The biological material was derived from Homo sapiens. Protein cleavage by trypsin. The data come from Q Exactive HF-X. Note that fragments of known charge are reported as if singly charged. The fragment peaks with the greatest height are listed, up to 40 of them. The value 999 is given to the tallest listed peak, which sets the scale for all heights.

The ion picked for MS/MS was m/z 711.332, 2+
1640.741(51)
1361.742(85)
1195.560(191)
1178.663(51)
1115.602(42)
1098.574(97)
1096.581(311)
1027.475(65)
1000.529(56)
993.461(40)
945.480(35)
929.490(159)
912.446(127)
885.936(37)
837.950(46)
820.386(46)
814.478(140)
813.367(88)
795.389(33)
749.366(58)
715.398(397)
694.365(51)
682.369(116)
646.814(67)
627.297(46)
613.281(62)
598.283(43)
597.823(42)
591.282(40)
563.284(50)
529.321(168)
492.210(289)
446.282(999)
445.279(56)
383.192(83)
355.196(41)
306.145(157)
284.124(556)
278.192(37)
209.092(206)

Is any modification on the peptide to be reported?
Yes, namely phosphorylation on T8 and a heavy SILAC label on R12.

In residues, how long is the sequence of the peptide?
12 amino acid residues.

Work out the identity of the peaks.
y4	446.28
y5	627.30
y6	813.37
y7	912.45
y8	1027.48
y10	1195.56
y10^2	598.28
y11^2	646.81
y5-H3PO4	529.32
y6-H3PO4	715.40
y7-H3PO4	814.48
y8-H3PO4	929.49
y9-H3PO4	1000.53
y11-H3PO4^2	597.82
b2-H2O	209.09
b3-H2O	306.15
b5-H2O	492.21
b6-H2O	591.28
int. PAD	284.12
int. PADV	383.19

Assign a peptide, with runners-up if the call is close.
EPPADVWT[Phospho]PPAR[Label:13C(6)]
P(correct): 0.99

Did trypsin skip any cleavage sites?
It has none.